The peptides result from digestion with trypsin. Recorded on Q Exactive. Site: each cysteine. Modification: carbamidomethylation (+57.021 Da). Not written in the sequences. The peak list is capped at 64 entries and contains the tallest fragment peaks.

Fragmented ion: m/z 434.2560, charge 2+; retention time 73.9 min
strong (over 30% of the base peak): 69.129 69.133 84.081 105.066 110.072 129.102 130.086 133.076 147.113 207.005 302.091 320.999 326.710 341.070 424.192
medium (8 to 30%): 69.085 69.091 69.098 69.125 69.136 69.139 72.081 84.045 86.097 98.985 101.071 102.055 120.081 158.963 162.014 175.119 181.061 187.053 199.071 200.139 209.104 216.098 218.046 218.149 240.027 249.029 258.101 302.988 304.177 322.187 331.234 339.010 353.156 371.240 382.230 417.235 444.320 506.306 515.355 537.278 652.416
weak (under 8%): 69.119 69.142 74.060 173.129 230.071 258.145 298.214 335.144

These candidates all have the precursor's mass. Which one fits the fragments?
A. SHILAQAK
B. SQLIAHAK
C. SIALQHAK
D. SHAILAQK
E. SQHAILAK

Result: E, SQHAILAK. b and y ions matched to peaks: 2 for A, 5 for B, 2 for C, 1 for D and 11 for E.

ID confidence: 99%
Annotated peaks:
y1 +K: 147.11
y2 +A: 218.15
y3 +L: 331.23
y4 +I: 444.32
y5 +A: 515.36
y6 +H: 652.42
y6++: 326.71
b2 +SQ: 216.10
b3 +H: 353.16
b4 +A: 424.19
b5 +I: 537.28
y1-H2O: 129.10
y1-NH3: 130.09
y2-H2O: 200.14
y7-NH3++: 382.23
b2-NH3: 199.07
b3-H2O: 335.14
int. AIL: 298.21
int. HAI: 322.19
imm Q-NH3: 84.05
imm K-NH3: 84.08
imm L/I: 86.10
imm Q: 101.07
imm H: 110.07